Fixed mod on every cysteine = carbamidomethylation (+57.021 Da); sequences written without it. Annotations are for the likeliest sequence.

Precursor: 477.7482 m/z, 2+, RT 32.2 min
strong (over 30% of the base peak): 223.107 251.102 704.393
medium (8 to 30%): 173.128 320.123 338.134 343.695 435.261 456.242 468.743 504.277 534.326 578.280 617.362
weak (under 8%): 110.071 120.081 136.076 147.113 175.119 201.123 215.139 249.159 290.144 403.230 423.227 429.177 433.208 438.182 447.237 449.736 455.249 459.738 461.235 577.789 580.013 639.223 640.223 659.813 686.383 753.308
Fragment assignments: [(175.119, "y1 +R"), (290.144, "y2 +D"), (403.230, "y3 +L"), (504.277, "y4 +T"), (617.362, "y5 +L"), (704.393, "y6 +S"), (251.102, "b2 +SY"), (338.134, "b3 +S"), (686.383, "y6-H2O"), (343.695, "y6-H2O^2"), (320.123, "b3-H2O"), (433.208, "b4-H2O"), (223.107, "a2"), (468.743, "prec-H2O^2"), (173.128, "int. SL-CO"), (201.123, "int. SL"), (215.139, "int. LT"), (136.076, "Y immonium")]
Hits:
* SYSLTLDR, probability 99%
Modified residues: none | Precursor mass error: +0.0 ppm | Precursor neutral mass: 953.482 Da | Stretches of unproven order: S1-Y2

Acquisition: Sample details: run type: standard. Peptide fragmentation: HCD. The sample consists of synthetic peptides.